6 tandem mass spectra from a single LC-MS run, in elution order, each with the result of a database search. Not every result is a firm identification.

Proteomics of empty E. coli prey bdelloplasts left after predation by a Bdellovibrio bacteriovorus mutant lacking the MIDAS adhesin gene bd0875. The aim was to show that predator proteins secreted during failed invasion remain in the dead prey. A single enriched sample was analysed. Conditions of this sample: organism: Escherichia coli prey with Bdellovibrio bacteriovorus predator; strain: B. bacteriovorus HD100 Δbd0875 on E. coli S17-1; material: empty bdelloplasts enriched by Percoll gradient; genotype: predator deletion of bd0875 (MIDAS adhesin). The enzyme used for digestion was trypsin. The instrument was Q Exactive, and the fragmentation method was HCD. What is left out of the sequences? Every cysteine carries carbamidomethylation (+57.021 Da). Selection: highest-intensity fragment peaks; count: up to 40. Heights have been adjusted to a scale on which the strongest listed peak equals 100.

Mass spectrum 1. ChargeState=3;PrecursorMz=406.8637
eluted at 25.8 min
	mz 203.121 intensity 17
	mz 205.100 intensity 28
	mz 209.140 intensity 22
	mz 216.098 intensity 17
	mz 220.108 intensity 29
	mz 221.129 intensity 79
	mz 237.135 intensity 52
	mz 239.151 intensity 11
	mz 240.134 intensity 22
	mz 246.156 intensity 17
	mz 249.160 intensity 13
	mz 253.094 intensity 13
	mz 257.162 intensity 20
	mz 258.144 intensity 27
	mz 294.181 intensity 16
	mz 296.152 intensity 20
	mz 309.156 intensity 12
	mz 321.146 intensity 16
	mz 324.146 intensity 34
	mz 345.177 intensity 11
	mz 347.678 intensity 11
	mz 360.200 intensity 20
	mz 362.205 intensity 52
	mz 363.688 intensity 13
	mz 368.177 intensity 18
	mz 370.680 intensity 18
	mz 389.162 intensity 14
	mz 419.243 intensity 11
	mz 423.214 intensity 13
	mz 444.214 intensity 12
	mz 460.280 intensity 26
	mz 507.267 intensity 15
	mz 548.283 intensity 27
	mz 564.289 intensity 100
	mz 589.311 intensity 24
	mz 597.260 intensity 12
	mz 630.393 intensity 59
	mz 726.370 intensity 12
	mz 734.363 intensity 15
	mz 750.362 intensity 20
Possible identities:
1. TM[+15.9949]VHWWSQK (more likely than not, 75%)
2. TMVHW[+15.9949]WSQK (less likely, 5%)
3. TMVH[+15.9949]WWSQK (less likely, 5%)
The doubt is over which residue is modified.
Precursor neutral mass: 1217.569 Da
Peak identities, taking the likeliest candidate:
- 257.162: y2-H2O
- 258.144: y2-NH3
- 345.177: y3-NH3
- 362.205: y3
- 548.283: y4
- 734.363: y5

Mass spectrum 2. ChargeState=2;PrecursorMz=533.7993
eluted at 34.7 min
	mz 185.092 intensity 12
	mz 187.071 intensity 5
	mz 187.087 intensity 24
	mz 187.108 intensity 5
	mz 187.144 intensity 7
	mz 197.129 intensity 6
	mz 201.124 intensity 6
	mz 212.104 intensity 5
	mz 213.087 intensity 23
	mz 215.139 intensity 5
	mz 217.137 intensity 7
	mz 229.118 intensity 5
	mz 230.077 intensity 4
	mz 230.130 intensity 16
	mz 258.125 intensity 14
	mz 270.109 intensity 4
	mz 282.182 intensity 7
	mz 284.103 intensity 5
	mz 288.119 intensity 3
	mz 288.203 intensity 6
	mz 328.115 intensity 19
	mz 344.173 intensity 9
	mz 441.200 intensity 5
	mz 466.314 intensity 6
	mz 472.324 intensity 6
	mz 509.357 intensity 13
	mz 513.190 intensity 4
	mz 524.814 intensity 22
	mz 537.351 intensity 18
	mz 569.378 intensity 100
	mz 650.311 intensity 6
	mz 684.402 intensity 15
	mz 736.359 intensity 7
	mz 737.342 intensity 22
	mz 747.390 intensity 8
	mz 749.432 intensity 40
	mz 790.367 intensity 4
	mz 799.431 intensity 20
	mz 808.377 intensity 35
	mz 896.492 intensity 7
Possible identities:
1. GLPDDPALIR (almost certain, 99%)
Matched intensity: 35%
Precursor neutral mass: 1065.584 Da
Peak identities:
- 282.182: int PAL
- 288.203: y2
- 328.115: int PDD
- 441.200: int LPDD
- 472.324: y4
- 569.378: y5
- 684.402: y6
- 799.431: y7
- 896.492: y8

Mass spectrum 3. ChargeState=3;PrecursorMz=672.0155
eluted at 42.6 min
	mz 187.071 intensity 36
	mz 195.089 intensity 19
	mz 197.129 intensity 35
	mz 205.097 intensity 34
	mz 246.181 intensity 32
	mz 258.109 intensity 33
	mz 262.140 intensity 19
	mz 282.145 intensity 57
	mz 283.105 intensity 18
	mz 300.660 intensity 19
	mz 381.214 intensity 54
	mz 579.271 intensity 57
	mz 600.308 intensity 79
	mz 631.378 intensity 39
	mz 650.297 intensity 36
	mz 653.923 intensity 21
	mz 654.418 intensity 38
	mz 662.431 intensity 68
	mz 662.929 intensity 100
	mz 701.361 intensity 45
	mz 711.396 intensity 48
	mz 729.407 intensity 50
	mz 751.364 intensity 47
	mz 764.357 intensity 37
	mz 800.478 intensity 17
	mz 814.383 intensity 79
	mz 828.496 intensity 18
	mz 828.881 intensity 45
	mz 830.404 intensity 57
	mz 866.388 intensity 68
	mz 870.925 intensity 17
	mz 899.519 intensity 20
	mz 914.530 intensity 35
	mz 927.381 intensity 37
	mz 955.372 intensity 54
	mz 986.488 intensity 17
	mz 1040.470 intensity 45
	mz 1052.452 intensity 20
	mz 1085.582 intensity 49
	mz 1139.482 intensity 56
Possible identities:
1. RLNMLTVAEGVETPEQAR (highly likely, 90%)
Matched intensity: 25%
Precursor neutral mass: 2013.025 Da
Peak identities:
- 258.109: int AEG
- 300.660: y5++
- 600.308: y5
- 701.361: y6
- 711.396: b6-H2O
- 729.407: b6
- 830.404: y7
- 899.519: b8
- 986.488: y9
- 1085.582: b10

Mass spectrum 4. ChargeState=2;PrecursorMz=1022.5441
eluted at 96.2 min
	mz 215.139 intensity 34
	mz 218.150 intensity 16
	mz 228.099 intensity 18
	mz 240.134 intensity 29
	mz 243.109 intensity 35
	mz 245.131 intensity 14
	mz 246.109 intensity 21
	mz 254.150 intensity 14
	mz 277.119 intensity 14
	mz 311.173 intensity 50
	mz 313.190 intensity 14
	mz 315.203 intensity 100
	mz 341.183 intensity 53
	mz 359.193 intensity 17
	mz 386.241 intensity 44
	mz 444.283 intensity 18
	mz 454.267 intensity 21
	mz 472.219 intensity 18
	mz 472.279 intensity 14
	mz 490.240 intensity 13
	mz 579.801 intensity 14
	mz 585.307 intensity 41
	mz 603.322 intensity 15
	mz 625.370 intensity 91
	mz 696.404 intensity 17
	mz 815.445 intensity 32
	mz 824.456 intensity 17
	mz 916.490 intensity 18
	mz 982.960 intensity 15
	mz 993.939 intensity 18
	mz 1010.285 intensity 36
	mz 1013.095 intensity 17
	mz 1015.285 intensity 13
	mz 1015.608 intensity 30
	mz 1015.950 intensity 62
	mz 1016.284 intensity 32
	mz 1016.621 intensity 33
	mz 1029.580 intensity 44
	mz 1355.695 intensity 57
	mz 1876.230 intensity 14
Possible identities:
1. TGSLIMIFEVEGAAPAAAPAK (almost certain, 99%)
Matched intensity: 52%
Precursor neutral mass: 2043.074 Da
Peak identities:
- 218.150: y2
- 228.099: b3-H2O
- 240.134: int AAP
- 245.131: int IM
- 246.109: b3
- 277.119: int FE
- 311.173: int AAPA
- 315.203: y3
- 341.183: b4-H2O
- 359.193: b4
- 386.241: y4
- 444.283: a5
- 454.267: b5-H2O
- 472.279: b5
- 585.307: b6-H2O
- 603.322: b6
- 625.370: y7
- 696.404: y8
- 824.456: y10

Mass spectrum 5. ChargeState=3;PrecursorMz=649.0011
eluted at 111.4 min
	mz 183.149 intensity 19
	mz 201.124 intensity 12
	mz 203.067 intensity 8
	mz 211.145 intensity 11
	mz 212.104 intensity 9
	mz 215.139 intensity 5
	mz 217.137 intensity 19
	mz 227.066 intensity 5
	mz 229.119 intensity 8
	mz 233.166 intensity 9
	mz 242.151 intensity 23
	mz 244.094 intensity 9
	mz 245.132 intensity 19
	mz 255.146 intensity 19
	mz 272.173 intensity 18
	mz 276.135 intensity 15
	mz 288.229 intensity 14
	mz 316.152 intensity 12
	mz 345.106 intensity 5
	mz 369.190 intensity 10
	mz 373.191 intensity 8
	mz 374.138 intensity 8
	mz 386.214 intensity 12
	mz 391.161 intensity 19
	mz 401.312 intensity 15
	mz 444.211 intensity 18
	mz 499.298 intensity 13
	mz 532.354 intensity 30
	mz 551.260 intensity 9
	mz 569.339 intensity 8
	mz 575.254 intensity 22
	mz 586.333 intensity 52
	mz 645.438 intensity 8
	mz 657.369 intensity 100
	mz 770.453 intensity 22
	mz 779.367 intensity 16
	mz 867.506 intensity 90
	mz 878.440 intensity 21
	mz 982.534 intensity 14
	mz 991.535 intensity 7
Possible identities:
1. SDIQMIFQDPLASLNPR (almost certain, 99%)
Matched intensity: 78%
Precursor neutral mass: 1943.981 Da
Peak identities:
- 183.149: int PL-CO
- 201.124: int SL
- 203.067: b2
- 211.145: int PL
- 212.104: int NP
- 217.137: int MI-CO
- 229.119: int DI
- 242.151: int IQ
- 244.094: int QD
- 245.132: int MI
- 255.146: y2-NH3
- 272.173: y2
- 276.135: int FQ
- 316.152: b3
- 369.190: y3-NH3
- 373.191: int IQM
- 386.214: y3
- 391.161: int FQD
- 444.211: b4
- 499.298: y4
- 575.254: b5
- 586.333: y5
- 657.369: y6
- 770.453: y7
- 867.506: y8
- 982.534: y9

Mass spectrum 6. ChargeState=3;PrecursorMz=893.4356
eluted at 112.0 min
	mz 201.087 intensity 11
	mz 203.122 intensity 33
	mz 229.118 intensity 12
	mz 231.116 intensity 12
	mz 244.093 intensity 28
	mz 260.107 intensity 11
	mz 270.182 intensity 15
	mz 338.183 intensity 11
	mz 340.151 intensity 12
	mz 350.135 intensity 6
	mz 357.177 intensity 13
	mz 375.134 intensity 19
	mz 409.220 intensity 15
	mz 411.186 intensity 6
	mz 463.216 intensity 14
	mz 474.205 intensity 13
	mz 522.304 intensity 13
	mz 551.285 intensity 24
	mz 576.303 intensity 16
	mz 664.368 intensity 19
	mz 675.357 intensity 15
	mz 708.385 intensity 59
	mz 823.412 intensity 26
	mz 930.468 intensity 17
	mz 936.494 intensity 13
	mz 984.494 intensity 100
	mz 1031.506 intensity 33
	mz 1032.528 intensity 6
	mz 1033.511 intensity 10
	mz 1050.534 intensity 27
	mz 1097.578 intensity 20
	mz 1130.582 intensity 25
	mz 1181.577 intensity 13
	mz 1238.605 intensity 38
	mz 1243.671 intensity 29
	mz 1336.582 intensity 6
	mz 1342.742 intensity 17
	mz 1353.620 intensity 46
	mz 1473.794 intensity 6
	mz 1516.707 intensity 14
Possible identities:
1. VMQDLAEEGMTMVIVTHEIGFAEK (highly likely, 90%)
Matched intensity: 34%
Precursor neutral mass: 2677.285 Da
Peak identities:
- 203.122: a2
- 231.116: b2
- 338.183: int VTH
- 357.177: int QDL
- 375.134: int MQD
- 474.205: b4
- 551.285: y5
- 664.368: y6
- 930.468: y8
- 1031.506: y9
- 1130.582: y10
- 1243.671: y11
- 1336.582: b12
- 1342.742: y12
- 1473.794: y13